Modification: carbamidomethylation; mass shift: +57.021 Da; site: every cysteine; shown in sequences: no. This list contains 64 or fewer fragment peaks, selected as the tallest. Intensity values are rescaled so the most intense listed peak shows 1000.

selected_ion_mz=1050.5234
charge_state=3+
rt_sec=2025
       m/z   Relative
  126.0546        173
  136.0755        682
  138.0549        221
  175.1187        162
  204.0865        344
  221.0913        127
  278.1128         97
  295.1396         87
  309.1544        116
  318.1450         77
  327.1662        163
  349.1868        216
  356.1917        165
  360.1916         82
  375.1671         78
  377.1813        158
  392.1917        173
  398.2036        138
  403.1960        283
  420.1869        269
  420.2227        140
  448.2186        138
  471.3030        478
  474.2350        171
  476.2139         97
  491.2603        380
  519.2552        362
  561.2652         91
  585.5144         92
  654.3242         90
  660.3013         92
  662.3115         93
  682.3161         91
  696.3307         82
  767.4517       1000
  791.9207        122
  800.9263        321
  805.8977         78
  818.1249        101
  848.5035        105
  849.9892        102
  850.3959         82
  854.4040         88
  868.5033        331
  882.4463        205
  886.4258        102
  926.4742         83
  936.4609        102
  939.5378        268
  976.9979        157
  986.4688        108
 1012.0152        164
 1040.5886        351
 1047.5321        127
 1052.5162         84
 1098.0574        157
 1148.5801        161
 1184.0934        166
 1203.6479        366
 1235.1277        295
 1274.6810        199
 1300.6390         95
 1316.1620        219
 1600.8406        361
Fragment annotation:
175.12 → y1 +R
471.30 → y4 +PAK
767.45 → y7 +PAQ
868.50 → y8 +T
939.54 → y9 +A
1040.59 → y10 +T
1203.65 → y11 +Y
1274.68 → y12 +A
1600.84 → y15 +PTQ
800.93 → y15++
1012.02 → y19++
1047.53 → y20++ +A
1098.06 → y21++ +T
1148.58 → y22++ +T
1184.09 → y23++ +A
1316.16 → y25++ +YT
420.19 → b5
519.26 → b6 +V
682.32 → b7 +Y
854.40 → b9 +TA
791.92 → y15-H2O++
392.19 → a5
491.26 → a6
654.32 → a7
221.09 → internal YG
278.11 → internal YGG
309.15 → internal PTQ-H2O
327.17 → internal PTQ
377.18 → internal YGGV
398.20 → internal PTQA
561.27 → internal PTQAY
662.31 → internal PTQAYT
136.08 → immonium Y
Putative IDs:
1) AAYGGVYTATTAATSYPTQAYTATPAQPAKR | confident
Formula: C140H213N37O46 | Calculated monoisotopic mass: 3148.5465 Da | Precursor error: +0.6 ppm | Intensity explained: 66% | Bonds covered: 17 of 30 | Precursor neutral mass: 3148.548 Da

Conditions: Enzymatic digestion was performed using trypsin. Recorded on Orbitrap Fusion.